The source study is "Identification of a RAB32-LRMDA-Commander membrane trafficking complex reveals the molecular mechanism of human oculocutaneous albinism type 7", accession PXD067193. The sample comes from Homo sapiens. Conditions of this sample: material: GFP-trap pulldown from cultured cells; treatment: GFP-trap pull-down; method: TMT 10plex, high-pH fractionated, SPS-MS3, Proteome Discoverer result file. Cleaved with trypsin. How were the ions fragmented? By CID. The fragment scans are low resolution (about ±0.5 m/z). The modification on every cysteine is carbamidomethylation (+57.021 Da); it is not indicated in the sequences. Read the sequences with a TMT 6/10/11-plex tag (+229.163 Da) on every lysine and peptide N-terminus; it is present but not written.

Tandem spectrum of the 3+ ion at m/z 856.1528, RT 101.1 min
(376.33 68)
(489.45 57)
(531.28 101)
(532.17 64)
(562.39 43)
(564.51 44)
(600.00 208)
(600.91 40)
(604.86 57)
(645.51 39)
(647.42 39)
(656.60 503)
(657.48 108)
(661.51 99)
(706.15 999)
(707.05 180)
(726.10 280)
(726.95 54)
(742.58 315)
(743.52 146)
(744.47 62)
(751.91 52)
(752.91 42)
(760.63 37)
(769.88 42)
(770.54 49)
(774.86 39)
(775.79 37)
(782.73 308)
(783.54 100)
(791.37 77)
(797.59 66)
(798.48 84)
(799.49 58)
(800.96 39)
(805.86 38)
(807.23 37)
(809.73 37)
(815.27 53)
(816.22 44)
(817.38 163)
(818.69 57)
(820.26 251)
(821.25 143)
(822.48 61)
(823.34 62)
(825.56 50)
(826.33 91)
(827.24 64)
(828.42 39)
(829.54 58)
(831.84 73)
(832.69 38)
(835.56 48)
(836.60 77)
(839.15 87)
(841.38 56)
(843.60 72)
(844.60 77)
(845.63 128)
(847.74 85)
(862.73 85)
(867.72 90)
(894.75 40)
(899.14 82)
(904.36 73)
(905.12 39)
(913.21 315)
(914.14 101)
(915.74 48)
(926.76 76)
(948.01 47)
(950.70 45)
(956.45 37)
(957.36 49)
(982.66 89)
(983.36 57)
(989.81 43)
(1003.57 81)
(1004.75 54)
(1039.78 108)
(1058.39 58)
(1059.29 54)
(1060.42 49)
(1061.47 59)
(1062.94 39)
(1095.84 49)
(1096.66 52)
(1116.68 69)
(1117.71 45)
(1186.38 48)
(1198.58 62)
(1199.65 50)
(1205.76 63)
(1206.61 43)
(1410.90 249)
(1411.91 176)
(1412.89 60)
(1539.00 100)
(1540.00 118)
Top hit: TEKEDFIELCTPGVIK
Estimated probability: 0.99
Chemical formula: C107[13C]12H195N22[15N]3O34S | Monoisotopic mass: 2565.4333 Da | Explained intensity: 26% | Species: Homo sapiens | Residues the ladder does not order: T1-K3, E4-D5, F6-I7, G13-V14
Marked peaks: 376.33 -> y1 | 489.45 -> y2 | 531.28 -> b5^2 | 645.51 -> y4 | 661.51 -> b7^2 | 726.10 -> b8^2 | 742.58 -> y5 | 743.52 -> y5 isotope | 782.73 -> b9^2 | 817.38 -> b3 | 825.56 -> y6-H2O | 843.60 -> y6 | 862.73 -> b10^2 | 913.21 -> b11^2 | 1003.57 -> y7 | 1004.75 -> y7 isotope | 1039.78 -> b14^2 | 1061.47 -> b5 | 1116.68 -> y8 | 1117.71 -> y8 isotope